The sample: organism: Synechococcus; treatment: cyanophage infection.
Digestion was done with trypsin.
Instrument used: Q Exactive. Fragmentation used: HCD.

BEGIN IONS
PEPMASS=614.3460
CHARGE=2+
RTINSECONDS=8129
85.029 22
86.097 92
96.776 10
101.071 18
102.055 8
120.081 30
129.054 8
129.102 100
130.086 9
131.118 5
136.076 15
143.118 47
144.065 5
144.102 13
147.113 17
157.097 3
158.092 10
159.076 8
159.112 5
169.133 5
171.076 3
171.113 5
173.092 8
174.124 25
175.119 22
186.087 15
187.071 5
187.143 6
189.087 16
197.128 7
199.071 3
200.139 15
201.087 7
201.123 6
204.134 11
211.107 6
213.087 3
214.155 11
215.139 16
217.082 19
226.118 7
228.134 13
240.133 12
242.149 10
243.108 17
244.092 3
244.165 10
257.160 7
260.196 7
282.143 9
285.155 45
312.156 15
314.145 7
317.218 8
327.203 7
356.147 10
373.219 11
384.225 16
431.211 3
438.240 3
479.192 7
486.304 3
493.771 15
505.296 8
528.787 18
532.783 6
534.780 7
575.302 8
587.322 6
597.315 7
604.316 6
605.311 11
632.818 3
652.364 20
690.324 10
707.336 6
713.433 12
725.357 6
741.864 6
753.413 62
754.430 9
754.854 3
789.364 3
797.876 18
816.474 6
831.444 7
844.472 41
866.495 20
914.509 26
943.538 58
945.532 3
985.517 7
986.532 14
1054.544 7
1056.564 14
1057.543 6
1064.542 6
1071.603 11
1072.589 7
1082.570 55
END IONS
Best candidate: [Carbamidomethyl]-VQVMVQLPTR
Confidence: 85%
Competing matches: something else (15%)
Mods: carbamidomethylation on the N-terminus | Formula: C53H94N16O15S | Precursor mass error: -2.5 ppm | Cleavages seen: 7 of 9 | Observed mass: 1226.677 Da | Stretches of unproven order: V5-Q6, P8-T9
Fragment assignments: 175.119 y1 | 373.219 y3 | 486.304 y4 | 713.433 y6 | 844.472 y7 | 943.538 y8 | 1071.603 y9 | 157.097 b1 | 285.155 b2 | 384.225 b3 | 158.092 y1-NH3 | 129.102 a1 | 257.160 a2 | 86.097 L/I immonium | 101.071 Q immonium